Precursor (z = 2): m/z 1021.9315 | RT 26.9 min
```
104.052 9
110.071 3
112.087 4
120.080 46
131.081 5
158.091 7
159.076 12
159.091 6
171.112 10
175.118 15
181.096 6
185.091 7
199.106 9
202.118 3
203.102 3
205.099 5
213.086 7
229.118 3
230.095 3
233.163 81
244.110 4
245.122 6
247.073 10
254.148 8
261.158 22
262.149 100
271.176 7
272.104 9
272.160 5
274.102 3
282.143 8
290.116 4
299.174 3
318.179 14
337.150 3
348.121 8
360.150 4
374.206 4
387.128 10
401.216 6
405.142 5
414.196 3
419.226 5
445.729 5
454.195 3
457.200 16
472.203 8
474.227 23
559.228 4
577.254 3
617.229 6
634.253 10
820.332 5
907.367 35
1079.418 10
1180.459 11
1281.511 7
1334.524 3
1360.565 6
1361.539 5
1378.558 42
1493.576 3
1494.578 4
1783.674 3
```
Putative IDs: {"FIGTMDPTTGDSWC(+57.02)PDSR": "secure, 99%"}
Chemical formula: C86H127N23O31S2
Calculated mass: 2041.8510 Da
Precursor mass error: -1.2 ppm
Bond coverage: 14 of 17
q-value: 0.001
Precursor neutral mass: 2041.848 Da
Stretches of unproven order: F1-I2, G10-D11, P15-D16
Fragment assignments:
```
104.052 9 [imm M]
110.071 3 [?]
112.087 4 [imm R-NH3]
120.080 46 [imm F]
131.081 5 [int GT-CO]
158.091 7 [y1-NH3]
159.076 12 [int GT]
159.091 6 [imm W]
171.112 10 [int IG]
175.118 15 [y1]
181.096 6 [int PT-H2O]
185.091 7 [int DP-CO]
199.106 9 [int PT]
202.118 3 [?]
203.102 3 [int TT]
205.099 5 [?]
213.086 7 [int DP]
229.118 3 [?]
230.095 3 [?]
233.163 81 [a2]
244.110 4 [?]
245.122 6 [y2-NH3]
247.073 10 [int MD]
254.148 8 [int IGT-H2O]
261.158 22 [b2]
262.149 100 [y2]
271.176 7 [?]
272.104 9 [int GTM-H2O]
272.160 5 [int IGT]
274.102 3 [int TGD]
282.143 8 [?]
290.116 4 [int GTM]
299.174 3 [?]
318.179 14 [b3]
337.150 3 [?]
348.121 8 [int TMD]
360.150 4 [y3-NH3]
374.206 4 [?]
387.128 10 [?]
401.216 6 [b4-H2O]
405.142 5 [int GTMD]
414.196 3 [?]
419.226 5 [b4]
445.729 5 [?]
454.195 3 [?]
457.200 16 [y4-NH3]
472.203 8 [int PTTGD]
474.227 23 [y4]
559.228 4 [int PTTGDS]
577.254 3 [?]
617.229 6 [y5-NH3]
634.253 10 [y5]
820.332 5 [y6]
907.367 35 [y7]
1079.418 10 [y9]
1180.459 11 [y10]
1281.511 7 [y11]
1334.524 3 [?]
1360.565 6 [?]
1361.539 5 [y12-NH3]
1378.558 42 [y12]
1493.576 3 [y13]
1494.578 4 [y13+i]
1783.674 3 [?]
```

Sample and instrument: Organisms in this study: Rattus norvegicus and Clonorchis sinensis. Sample details: time: adult stage. The digesting enzyme was trypsin. The mass spectrometer was LTQ Orbitrap Elite.